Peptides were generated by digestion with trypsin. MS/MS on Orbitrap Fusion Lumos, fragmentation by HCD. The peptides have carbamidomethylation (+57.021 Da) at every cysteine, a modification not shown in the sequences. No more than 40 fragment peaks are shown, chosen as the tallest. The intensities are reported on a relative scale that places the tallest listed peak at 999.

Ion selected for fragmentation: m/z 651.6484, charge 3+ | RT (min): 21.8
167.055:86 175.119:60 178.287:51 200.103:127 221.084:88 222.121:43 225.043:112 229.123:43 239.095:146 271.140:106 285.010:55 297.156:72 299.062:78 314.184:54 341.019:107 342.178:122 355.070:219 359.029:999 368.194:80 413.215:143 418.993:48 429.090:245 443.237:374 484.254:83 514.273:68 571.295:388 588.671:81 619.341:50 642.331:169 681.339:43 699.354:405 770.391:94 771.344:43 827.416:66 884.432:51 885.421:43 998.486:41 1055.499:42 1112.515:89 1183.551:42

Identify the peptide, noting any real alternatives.
GAAAAAAASGAAGGGGGGAGAGAPGGGR
Confidence in the match: 0.99
Not ruled out: none

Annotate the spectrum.
175.119: y_1
200.103: b_3
222.121: y_5(2+)
271.140: b_4
297.156: int AGAP
314.184: a_5
342.178: b_5
413.215: b_6
443.237: y_5
484.254: b_7
514.273: y_6
571.295: y_7
642.331: b_9
681.339: b_10-18
699.354: b_10
770.391: b_11
827.416: y_11
884.432: y_12
998.486: y_14
1055.499: y_15
1112.515: y_16
1183.551: b_18

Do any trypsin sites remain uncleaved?
Count: 0.